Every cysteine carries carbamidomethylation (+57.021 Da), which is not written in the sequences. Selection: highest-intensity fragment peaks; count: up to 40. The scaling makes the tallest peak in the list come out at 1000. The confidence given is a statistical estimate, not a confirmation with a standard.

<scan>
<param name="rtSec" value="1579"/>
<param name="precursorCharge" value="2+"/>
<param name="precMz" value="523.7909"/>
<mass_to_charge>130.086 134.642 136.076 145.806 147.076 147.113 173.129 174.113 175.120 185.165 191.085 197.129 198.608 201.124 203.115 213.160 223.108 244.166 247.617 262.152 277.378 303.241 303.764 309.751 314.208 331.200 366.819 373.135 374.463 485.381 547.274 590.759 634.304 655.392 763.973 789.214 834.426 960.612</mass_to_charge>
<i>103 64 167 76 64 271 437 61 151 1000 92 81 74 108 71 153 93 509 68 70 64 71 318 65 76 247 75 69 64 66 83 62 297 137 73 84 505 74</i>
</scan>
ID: LVTVSSESPK
Assignment confidence: 99%
Modifications: none | Chemical formula: C45H79N11O17 | Precursor error: +1.6 ppm | Explained intensity: 62% | Bonds covered: 7 of 9 | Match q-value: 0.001 | Protein match: Immunoglobulin heavy constant mu (IGHM, H9GZQ9) | Position in protein: 125-134 | Cleavage: one end was not made by the enzyme | Residues the ladder does not order: L1-V2, S6-E7
Annotated peaks: a2 (185.165); y2 (244.166); y8 (834.426); VT-CO internal (173.129); y6 (634.304); y1 (147.113); y3 (331.200); b2 (213.160); VT internal (201.124); y1-NH3 (130.086); y5 (547.274); b3 (314.208)

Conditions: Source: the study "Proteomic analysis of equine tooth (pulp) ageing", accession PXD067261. Material from Equus caballus was analysed. The sample: material: dental pulp of cheek tooth; extract: guanidine hydrochloride extract. The sample was digested using trypsin. The mass spectrometer was Q Exactive HF.